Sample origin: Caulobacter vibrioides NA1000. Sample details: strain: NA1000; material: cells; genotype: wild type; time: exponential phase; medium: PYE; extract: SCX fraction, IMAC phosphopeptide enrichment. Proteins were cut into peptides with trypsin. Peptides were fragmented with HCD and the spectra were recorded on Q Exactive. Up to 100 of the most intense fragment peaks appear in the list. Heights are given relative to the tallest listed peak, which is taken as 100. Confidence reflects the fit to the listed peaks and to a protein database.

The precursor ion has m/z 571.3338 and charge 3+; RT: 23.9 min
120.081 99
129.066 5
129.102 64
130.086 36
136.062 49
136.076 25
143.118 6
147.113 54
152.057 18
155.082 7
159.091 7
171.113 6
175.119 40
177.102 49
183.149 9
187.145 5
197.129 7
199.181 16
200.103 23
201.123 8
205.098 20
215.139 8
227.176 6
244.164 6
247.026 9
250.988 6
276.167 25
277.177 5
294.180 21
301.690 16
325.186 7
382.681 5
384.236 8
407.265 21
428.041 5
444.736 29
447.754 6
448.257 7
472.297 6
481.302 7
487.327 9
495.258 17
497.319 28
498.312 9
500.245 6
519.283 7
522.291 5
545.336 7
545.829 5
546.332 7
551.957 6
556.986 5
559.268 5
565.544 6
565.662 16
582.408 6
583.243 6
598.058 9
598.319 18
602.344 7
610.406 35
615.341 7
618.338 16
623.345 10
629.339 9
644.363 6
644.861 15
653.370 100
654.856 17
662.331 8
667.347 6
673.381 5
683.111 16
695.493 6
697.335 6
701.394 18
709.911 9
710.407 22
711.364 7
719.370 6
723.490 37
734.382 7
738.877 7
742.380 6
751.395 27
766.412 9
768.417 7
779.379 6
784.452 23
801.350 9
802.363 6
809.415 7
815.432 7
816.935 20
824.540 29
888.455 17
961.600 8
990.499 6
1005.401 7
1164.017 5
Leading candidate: RVQLLLTHQTDLFK - 99%
Modifications: none
Molecular formula: C78H130N22O21
Precursor error: +0.9 ppm
Cleavages seen: 11 of 13
Neutral mass: 1710.980 Da
Order taken from the database: R1-Q3
Interpreted peaks: 653.37: b11²⁺, 120.08: b2-NH3²⁺, 129.10: y1-H2O, 147.11: y1, 723.49: b6, 130.09: y1-NH3, 610.41: b5, 824.54: b7, 444.74: y7²⁺, 497.32: b4, 751.40: y6, 407.27: y3, 294.18: y2, 701.39: b12-NH3²⁺, 888.46: y7, 495.26: y8²⁺, 565.66: precursor-NH3³⁺, 199.18: internal-LL-CO, 644.86: b11-NH3²⁺, 623.35: y5, 709.91: b12²⁺, 215.14: internal-LT, 384.24: b3, 961.60: b8, 545.34: b9²⁺, 197.13: internal-LT-H2O, 734.38: y6-NH3, 481.30: b8²⁺, 582.41: a5, 695.49: a6, 644.36: b11-H2O²⁺, 472.30: b8-H2O²⁺, 227.18: internal-LL, 187.15: internal-LT-CO, 522.29: y4